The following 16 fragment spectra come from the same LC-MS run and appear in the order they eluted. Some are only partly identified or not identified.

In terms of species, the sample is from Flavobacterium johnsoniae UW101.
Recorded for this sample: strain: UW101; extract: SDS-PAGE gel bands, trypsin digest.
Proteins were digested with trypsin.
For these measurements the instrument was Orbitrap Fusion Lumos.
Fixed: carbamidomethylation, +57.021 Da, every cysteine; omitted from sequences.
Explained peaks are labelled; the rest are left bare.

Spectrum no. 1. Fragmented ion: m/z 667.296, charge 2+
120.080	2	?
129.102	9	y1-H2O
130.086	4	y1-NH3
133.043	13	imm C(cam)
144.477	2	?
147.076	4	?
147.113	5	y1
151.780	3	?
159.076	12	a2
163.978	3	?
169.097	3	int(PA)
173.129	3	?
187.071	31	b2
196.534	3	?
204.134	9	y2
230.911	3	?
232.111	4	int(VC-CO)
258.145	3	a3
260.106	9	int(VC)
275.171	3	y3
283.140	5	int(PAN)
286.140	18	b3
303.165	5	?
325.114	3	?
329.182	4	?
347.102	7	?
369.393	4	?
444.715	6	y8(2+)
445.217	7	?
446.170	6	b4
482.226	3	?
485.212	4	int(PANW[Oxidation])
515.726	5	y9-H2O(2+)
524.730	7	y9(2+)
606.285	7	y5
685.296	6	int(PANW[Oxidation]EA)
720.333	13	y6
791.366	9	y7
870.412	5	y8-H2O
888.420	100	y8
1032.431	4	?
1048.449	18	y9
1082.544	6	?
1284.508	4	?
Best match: GEVCPANW[Oxidation]EAGK
Chance of being right: 75%
Other contenders: something else, probability 25%

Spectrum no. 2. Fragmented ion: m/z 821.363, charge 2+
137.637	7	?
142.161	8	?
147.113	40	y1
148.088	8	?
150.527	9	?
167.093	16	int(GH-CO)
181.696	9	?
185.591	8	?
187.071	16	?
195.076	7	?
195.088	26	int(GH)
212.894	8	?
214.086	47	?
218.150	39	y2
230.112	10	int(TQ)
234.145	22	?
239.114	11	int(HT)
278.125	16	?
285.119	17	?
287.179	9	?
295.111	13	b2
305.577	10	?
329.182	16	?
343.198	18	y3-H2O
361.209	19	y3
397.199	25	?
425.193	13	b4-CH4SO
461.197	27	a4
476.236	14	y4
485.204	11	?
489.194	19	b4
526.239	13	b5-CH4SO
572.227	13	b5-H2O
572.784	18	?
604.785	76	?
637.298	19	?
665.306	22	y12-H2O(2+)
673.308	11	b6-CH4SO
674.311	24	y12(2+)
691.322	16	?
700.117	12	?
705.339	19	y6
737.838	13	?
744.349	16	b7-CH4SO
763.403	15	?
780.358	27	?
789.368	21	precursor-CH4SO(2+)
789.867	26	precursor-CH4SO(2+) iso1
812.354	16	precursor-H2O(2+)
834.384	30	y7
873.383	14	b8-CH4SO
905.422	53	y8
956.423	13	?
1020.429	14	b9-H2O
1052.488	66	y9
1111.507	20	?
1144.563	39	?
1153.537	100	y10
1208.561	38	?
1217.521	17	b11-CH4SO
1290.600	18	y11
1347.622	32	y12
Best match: FM[Oxidation]GHTFAETQDE[Methyl]AK
Chance of being right: 90%
Other contenders: -
Calculated mass: 1640.7141 Da

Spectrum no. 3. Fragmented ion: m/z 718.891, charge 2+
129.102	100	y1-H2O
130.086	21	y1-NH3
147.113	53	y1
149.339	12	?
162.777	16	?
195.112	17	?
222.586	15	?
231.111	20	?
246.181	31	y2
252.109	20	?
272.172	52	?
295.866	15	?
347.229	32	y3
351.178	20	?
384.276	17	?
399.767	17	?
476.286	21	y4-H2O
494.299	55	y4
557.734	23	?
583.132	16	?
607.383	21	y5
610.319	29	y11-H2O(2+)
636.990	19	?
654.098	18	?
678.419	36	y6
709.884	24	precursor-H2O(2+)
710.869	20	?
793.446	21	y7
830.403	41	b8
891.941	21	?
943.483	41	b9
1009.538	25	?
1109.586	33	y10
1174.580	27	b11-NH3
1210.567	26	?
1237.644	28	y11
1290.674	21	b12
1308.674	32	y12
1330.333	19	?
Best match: KAQTTNN[Deamidated]AIFTVK
Chance of being right: 95%
Other contenders: -
Calculated mass: 1435.7671 Da

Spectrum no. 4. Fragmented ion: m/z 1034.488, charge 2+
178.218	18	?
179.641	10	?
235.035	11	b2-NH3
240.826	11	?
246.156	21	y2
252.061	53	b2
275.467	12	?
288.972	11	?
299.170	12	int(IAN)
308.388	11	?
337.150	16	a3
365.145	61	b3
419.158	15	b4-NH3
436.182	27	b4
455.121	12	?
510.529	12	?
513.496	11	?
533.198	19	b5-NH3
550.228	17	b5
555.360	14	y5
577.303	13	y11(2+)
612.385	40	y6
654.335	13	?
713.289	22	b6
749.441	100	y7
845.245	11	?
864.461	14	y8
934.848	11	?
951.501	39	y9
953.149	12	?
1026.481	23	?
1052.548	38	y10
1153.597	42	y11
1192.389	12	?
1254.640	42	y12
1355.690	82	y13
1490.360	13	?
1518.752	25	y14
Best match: NDIANYTTTTSDHGPVIAR with a sodium ion in place of a proton (+21.982 Da) (unlocalised)
Chance of being right: 90%
Other contenders: -

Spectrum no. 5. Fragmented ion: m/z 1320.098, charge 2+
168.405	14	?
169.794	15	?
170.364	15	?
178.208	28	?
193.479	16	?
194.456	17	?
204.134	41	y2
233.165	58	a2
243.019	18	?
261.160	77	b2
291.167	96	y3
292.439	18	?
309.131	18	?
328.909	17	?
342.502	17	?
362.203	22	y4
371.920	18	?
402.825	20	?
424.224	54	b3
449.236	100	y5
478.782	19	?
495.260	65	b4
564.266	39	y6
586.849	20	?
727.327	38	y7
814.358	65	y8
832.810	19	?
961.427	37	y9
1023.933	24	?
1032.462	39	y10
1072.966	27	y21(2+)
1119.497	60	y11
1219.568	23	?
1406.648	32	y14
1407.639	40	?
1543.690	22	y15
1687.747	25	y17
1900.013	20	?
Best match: FIYAVNEN[Deamidated]GSHSTVSAFSYDSASGK
Chance of being right: 80%
Other contenders: FIYAVN[Deamidated]ENGSHSTVSAFSYDSASGK, probability 10%

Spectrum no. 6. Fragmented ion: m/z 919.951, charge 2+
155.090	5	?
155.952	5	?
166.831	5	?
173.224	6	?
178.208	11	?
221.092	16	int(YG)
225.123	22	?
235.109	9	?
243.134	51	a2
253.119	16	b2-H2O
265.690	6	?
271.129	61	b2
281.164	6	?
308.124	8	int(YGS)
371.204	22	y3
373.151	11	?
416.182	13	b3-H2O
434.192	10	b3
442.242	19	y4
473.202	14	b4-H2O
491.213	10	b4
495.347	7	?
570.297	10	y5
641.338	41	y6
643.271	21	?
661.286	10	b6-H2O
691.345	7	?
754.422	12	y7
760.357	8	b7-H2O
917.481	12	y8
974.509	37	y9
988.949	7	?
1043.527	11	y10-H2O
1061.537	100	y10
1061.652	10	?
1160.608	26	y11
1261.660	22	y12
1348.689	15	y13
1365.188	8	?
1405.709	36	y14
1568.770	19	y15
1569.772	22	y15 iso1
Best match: [Acetyl]-EVYGSTVSGYIAQAHSK
Chance of being right: 40%
Other contenders: something else, probability 60%

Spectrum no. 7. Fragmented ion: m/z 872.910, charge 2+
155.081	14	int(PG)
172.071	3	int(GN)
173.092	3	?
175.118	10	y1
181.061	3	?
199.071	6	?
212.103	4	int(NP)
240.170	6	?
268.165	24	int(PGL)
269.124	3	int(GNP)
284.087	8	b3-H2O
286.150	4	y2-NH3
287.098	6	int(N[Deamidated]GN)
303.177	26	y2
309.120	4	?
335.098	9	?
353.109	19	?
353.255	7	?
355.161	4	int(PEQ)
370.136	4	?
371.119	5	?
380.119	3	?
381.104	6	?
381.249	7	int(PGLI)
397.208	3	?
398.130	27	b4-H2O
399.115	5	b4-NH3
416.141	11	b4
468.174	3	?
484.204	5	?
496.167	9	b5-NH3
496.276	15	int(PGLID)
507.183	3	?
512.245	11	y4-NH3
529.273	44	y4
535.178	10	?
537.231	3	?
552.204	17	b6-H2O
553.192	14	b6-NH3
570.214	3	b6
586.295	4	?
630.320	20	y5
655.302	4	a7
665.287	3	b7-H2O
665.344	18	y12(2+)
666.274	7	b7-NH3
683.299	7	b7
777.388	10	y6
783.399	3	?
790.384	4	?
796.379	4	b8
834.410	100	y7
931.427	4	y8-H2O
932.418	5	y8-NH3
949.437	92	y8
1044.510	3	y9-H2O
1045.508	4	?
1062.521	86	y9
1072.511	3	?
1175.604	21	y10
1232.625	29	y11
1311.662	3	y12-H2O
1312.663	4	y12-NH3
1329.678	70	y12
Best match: EN[Deamidated]GNPGLIDGFTPEQR
Chance of being right: 98%
Other contenders: -
Calculated mass: 1743.8064 Da

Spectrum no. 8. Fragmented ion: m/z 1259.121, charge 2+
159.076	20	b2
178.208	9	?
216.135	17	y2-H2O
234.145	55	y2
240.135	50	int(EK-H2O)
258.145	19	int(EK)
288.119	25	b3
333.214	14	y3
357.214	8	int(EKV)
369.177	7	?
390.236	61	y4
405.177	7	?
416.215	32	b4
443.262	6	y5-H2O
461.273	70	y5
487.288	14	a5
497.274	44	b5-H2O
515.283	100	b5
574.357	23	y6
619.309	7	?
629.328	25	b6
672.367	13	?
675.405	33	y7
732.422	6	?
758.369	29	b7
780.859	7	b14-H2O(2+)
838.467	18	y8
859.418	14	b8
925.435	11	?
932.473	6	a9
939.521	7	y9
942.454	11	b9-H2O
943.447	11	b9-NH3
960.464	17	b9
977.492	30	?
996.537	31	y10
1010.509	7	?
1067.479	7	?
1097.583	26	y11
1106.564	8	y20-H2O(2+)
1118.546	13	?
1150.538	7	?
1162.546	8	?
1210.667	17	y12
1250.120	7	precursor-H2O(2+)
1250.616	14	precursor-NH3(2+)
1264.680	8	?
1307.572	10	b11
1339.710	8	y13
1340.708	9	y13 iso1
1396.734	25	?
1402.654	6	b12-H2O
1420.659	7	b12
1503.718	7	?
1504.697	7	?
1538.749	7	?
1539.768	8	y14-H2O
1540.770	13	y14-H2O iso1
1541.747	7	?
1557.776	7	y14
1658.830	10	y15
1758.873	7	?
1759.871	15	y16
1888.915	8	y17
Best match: SAEKVNETTW[Dioxidation]ELTGTYTIAGVSK
Chance of being right: 90%
Other contenders: -
Calculated mass: 2516.2282 Da

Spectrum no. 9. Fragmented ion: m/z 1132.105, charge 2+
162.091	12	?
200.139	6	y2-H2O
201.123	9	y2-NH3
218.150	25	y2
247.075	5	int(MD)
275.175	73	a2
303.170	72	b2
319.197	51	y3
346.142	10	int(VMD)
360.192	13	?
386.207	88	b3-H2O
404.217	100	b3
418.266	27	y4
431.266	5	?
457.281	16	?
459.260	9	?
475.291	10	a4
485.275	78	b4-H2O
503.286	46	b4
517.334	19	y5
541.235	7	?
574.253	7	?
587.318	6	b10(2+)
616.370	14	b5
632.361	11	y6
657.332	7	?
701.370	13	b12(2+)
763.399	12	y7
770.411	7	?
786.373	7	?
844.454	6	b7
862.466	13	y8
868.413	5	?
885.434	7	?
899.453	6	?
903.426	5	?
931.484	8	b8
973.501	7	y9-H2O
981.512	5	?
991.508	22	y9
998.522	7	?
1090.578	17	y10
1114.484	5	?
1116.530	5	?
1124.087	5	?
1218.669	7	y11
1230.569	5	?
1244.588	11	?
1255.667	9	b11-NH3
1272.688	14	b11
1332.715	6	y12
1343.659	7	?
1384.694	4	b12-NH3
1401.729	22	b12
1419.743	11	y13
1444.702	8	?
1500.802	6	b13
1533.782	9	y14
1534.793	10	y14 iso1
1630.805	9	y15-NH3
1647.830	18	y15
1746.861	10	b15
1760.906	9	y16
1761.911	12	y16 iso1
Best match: [Delta:H(2)C(2)]-LYTVINNSNKVEVMDVVTAK
Chance of being right: 90%
Other contenders: -
Calculated mass: 2262.1930 Da

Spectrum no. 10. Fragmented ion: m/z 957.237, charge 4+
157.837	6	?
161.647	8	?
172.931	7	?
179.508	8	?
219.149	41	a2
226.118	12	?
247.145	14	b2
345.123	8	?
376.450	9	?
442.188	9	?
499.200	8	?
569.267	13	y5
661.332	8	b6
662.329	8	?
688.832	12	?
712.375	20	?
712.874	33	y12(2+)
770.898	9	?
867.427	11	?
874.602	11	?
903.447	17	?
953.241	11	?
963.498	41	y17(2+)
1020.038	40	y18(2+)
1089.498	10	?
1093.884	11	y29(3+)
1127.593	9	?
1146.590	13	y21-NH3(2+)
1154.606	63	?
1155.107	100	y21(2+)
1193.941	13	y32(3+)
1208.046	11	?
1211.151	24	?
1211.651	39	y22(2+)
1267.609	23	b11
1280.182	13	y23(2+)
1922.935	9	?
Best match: FVGDKNYELSNHLGNVLSVVTDRPLFVQN[Deamidated]GSSYR
Chance of being right: 85%
Other contenders: something else, probability 15%
Calculated mass: 3824.9122 Da

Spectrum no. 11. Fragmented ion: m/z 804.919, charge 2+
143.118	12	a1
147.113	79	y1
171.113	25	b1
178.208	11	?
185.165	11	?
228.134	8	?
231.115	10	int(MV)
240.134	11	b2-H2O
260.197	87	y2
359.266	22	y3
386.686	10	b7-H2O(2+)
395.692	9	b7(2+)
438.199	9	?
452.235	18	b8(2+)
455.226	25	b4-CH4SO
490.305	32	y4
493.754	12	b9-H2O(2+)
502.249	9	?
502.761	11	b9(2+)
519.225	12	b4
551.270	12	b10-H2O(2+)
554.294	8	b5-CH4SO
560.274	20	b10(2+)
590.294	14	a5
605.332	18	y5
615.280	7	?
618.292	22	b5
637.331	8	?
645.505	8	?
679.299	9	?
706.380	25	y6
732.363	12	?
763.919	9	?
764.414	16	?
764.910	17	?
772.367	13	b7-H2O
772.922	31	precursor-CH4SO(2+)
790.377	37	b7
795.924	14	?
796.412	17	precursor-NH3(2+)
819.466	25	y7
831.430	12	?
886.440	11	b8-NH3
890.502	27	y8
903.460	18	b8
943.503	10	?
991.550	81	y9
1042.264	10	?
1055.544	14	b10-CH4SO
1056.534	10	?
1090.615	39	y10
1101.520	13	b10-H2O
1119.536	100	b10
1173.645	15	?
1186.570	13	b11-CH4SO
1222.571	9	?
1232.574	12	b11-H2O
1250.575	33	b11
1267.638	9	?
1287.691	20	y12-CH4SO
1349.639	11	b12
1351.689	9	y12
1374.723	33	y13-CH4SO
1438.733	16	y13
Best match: [Acetyl]-KSNM[Oxidation]VTALTDMVIK
Chance of being right: 90%
Other contenders: -
Calculated mass: 1607.8263 Da

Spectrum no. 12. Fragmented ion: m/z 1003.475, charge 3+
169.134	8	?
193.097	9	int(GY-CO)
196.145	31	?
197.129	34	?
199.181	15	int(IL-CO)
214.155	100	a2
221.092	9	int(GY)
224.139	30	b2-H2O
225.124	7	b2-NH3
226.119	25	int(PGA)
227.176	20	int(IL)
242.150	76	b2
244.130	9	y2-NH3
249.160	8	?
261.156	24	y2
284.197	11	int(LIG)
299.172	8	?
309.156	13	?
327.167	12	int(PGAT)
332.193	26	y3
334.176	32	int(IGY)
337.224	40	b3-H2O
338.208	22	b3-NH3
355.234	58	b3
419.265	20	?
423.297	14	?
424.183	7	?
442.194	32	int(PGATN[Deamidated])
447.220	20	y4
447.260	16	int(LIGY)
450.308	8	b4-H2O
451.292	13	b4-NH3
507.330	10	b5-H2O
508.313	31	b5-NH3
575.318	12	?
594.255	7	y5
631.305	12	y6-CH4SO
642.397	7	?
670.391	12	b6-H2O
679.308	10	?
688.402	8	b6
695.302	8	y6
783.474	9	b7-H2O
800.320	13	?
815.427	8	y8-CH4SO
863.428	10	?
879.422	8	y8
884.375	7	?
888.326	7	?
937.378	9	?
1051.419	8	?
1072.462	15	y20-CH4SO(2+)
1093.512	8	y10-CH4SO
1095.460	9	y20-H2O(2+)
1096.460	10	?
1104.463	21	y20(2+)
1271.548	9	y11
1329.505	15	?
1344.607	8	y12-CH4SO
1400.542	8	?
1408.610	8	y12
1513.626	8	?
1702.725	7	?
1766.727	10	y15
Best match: QILIGYIPGATN[Deamidated]GWDHNYDALTM[Oxidation]DANK
Chance of being right: 85%
Other contenders: something else, probability 15%
Calculated mass: 3007.4022 Da

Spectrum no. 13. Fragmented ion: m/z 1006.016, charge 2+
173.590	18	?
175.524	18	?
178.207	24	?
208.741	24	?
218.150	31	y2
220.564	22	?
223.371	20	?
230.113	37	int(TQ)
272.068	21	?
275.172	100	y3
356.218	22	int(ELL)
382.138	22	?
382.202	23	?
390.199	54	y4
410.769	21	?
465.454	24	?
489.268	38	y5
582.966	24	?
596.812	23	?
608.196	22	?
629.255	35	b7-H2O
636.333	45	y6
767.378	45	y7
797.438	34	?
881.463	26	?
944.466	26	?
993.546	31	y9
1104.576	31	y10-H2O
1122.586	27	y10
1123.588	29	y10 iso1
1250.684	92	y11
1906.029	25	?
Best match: SGASDTQIKELLMFVDGAK with an M+1 precursor
Chance of being right: 99%
Other contenders: -
Calculated mass: 2009.0139 Da

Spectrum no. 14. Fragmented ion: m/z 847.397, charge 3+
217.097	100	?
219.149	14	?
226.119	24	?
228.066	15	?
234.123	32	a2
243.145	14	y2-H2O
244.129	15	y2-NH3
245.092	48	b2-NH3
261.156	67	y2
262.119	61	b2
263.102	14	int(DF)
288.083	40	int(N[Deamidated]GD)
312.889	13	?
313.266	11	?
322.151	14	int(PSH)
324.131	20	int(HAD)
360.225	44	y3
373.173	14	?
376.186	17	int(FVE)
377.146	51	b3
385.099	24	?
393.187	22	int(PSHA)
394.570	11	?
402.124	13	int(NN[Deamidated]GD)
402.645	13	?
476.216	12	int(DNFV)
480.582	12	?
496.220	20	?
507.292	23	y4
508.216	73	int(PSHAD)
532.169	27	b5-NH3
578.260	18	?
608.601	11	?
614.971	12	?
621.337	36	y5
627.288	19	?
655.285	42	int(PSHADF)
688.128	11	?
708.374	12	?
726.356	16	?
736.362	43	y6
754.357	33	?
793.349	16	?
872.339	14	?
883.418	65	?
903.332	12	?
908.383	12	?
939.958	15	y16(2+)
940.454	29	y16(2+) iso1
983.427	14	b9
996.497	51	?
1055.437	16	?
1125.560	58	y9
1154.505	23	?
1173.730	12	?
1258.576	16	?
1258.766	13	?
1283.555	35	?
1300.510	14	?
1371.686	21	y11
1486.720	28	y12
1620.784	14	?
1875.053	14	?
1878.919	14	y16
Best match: FNN[Deamidated]GDIPSHADFVEIFDNFVNK
Chance of being right: 90%
Other contenders: -
Calculated mass: 2539.1656 Da

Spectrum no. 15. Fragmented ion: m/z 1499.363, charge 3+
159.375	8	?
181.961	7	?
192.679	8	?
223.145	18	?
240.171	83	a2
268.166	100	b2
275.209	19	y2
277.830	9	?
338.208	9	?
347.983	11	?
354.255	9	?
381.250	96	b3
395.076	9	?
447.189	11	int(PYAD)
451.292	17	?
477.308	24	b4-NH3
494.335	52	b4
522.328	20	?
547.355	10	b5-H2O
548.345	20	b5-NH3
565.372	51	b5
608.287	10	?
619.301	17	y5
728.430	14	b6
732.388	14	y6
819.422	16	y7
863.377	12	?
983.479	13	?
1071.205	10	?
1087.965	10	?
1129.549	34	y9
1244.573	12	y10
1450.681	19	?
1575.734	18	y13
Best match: [Delta:H(2)C(2)]-QILIAYITGATNGWDHNYDALTM[Oxidation]DSNPYADFYSINDDKK
Chance of being right: 25%
Other contenders: [Delta:H(2)C(2)]-QILIAYITGATNGW[Oxidation]DHNYDALTMDSNPYADFYSINDDKK, probability 15%; something else, probability 60%

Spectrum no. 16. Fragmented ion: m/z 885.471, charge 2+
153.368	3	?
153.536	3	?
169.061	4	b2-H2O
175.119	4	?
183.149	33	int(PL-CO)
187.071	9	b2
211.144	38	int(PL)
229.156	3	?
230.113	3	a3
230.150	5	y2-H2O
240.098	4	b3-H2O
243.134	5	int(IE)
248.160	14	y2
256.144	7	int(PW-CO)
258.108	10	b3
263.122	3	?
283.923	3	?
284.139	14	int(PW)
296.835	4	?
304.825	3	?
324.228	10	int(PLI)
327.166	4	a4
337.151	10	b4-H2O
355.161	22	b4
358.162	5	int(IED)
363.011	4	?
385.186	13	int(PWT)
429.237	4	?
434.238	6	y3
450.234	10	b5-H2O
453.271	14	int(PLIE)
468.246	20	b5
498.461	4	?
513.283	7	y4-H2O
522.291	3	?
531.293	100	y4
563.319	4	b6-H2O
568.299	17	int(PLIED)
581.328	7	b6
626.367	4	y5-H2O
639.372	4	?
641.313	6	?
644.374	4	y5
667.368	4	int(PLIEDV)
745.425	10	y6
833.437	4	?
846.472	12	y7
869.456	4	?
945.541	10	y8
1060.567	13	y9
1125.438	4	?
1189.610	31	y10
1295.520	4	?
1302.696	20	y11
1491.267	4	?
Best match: [Acetyl]-SGAPLIEDVTTLPWTK
Chance of being right: 85%
Other contenders: something else, probability 15%
Calculated mass: 1768.9247 Da